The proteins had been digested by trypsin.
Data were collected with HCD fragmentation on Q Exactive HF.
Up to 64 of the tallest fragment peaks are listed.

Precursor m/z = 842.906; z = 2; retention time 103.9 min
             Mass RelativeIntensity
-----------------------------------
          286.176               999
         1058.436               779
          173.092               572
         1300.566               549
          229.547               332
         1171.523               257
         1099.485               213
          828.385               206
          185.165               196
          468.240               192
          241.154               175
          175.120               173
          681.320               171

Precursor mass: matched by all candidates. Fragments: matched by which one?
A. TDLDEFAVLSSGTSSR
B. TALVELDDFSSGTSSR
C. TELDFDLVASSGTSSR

Candidate B.

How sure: confident, 99%
Fragment annotation:
y1	175.12
y7	681.32
y8	828.39
y10	1058.44
y11	1171.52
y12	1300.57
b2	173.09
b3	286.18